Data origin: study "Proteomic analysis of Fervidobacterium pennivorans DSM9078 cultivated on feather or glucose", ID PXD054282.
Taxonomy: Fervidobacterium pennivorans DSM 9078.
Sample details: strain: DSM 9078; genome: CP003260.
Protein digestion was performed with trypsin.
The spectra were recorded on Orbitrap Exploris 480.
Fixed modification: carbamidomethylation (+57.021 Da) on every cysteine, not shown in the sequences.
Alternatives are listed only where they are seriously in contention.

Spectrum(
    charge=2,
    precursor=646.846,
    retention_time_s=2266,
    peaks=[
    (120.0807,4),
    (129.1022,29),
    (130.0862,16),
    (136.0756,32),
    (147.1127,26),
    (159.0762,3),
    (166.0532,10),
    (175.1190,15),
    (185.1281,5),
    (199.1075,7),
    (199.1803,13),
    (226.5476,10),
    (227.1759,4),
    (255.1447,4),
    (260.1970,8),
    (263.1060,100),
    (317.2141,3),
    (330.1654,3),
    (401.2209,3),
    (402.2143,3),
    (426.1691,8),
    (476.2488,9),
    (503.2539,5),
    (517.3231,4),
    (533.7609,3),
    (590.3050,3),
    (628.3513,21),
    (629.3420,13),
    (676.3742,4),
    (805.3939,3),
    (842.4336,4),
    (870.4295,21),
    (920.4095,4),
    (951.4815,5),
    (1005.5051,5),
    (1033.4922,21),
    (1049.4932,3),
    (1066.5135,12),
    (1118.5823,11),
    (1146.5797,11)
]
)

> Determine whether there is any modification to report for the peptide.
Modifications to report: none.

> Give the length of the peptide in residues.
Number of residues: 10.

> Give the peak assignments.
129.1022 → y1-H2O
130.0862 → y1-NH3
136.0756 → Y immonium
147.1127 → y1
199.1803 → a2
227.1759 → b2
260.1970 → y2
476.2488 → y7++
533.7609 → y8++
590.3050 → y9++
842.4336 → a7
870.4295 → b7
951.4815 → y7
1005.5051 → a8
1033.4922 → b8
1049.4932 → y8-NH3
1066.5135 → y8
1118.5823 → a9
1146.5797 → b9

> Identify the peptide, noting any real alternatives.
1. LLDERNEYLK	almost certain, 99%

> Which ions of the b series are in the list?
b2, b7, b8 and b9.

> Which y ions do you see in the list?
y1, y2, y7, y8 and y9.

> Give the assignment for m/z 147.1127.
The ion observed at m/z 147.1127 is y1. It represents the last residue (K), charge 1+.